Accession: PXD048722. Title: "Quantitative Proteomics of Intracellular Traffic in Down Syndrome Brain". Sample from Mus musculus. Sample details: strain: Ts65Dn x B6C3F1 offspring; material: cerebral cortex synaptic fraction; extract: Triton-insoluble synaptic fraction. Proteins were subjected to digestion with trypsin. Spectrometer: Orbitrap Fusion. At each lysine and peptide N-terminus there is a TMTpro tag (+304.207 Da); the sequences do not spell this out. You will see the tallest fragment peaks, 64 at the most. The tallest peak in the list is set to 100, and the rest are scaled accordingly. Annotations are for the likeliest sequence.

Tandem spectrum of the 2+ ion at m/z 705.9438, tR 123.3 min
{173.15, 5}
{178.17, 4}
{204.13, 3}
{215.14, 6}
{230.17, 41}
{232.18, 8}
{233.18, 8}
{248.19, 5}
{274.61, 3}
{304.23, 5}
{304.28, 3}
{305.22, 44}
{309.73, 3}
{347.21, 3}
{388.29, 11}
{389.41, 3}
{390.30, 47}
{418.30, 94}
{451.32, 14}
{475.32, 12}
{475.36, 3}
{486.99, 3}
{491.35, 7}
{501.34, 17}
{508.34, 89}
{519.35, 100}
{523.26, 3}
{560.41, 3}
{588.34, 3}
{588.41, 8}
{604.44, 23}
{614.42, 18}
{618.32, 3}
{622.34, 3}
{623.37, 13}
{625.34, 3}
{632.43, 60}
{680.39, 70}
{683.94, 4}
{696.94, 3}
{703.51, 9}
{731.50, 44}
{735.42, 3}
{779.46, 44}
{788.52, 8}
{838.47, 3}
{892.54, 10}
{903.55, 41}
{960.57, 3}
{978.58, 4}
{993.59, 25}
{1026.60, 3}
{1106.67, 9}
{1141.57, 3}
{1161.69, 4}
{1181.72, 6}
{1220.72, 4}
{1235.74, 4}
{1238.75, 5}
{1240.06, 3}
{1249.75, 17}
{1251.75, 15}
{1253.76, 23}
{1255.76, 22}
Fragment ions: 519.35 [b(2)], 418.30 [b(1)], 508.34 [y(2)], 680.39 [y(4)], 632.43 [b(3)], 390.30 [a(1)], 779.46 [y(5)], 731.50 [b(4)], 305.22 [intact tag], 903.55 [b(6)], 993.59 [y(7)], 604.44 [a(3)], 614.42 [b(3)-H2O], 501.34 [b(2)-H2O], 451.32 [y(1)], 623.37 [y(3)], 892.54 [y(6)], 703.51 [a(4)], 788.52 [b(5)], 491.35 [a(2)], 215.14 [internal-TI], 696.94 [parent-H2O^2+], 960.57 [b(7)]
Best candidate: LTIVGDGK
Reliability: 99%
Modified residues: only the fixed ones; Formula: C51[13C]14H113N11[15N]4O18; Theoretical neutral mass: 1409.8739 Da; Mass error: -0.6 ppm; Matched intensity: 74%; Cleavages seen: 7 of 7; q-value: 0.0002; Source protein: Glutamate receptor 2 (Gria2, P23819); Taxon: Mus musculus; Neutral mass: 1409.873 Da; Stretches of unproven order: none